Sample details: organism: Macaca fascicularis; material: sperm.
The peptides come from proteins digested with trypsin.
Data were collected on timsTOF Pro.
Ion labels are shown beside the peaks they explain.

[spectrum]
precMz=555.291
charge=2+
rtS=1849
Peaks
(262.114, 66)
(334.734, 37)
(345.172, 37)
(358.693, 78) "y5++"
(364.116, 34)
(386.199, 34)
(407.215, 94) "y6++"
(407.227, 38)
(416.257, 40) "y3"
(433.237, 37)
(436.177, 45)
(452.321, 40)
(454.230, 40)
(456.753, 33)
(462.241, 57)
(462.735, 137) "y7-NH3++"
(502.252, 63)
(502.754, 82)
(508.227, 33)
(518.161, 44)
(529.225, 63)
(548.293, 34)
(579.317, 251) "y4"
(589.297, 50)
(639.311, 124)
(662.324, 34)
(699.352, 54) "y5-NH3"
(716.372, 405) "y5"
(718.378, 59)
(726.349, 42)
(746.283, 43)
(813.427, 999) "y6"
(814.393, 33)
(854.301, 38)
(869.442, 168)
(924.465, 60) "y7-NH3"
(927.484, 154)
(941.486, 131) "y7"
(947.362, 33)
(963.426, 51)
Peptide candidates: {"APQPHYQLR": "firm, 99%"}
Elemental formula: C50H76N16O13 | Calculated mass: 1108.5778 Da | Explained intensity: 58% | Cleavages seen: 5 of 8 | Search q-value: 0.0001 | Measured neutral mass: 1108.567 Da